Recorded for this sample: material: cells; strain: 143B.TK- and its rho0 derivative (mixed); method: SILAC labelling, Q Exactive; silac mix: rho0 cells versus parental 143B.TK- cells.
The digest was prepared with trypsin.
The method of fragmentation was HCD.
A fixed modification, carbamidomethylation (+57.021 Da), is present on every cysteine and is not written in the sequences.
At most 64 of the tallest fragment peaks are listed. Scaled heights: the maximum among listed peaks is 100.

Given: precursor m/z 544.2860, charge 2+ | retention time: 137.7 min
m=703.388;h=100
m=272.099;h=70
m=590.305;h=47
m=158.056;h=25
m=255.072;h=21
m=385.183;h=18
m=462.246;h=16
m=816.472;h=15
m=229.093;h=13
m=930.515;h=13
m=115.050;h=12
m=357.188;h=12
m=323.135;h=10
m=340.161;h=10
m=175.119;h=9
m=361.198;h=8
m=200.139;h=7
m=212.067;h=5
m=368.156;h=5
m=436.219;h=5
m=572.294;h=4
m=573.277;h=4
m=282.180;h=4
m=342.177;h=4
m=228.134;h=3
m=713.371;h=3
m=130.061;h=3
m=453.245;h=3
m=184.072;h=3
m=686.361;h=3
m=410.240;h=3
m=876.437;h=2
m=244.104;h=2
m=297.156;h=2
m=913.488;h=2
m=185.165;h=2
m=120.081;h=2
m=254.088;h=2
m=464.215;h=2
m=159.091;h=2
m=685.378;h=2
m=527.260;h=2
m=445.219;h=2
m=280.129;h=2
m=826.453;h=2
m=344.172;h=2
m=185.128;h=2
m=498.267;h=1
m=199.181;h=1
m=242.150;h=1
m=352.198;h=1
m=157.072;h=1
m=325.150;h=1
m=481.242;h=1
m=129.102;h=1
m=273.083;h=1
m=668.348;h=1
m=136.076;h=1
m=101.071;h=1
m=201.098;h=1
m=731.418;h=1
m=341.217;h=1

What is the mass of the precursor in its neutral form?
1086.557 Da, calculated as (m/z − 1.00728) × 2.

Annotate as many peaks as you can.
y(1) +R at 175.119; y(2) +W at 361.198; y(3) +T at 462.246; y(4) +Q at 590.305; y(5) +I at 703.388; y(5)(2+) at 352.198; y(6) +I at 816.472; y(7) +N at 930.515; b(1) +(carb)-N at 158.056; b(2) +N at 272.099; b(3) +I at 385.183; b(4) +I at 498.267; y(2)-17 at 344.172; y(3)-17 at 445.219; y(4)-18 at 572.294; y(4)-17 at 573.277; y(5)-18 at 685.378; y(5)-17 at 686.361; y(7)-17 at 913.488; b(2)-18 at 254.088; b(2)-17 at 255.072; b(3)-17 at 368.156; b(4)-17 at 481.242; a(1) at 130.061; a(2) at 244.104; a(3) at 357.188; int. NI-28 at 200.139; int. NI at 228.134; int. IQ at 242.150; int. NII at 341.217; immonium Q at 101.071; immonium W at 159.091

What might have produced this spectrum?
(carb)-NNIIQTWR
Reliability: high, 99%
Lower-ranked matches: none close

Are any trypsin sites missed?
Zero missed sites.

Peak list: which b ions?
b1, b2, b3 and b4.

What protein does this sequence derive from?
Glycine--tRNA ligase (GARS1, P41250), residues 159 to 166.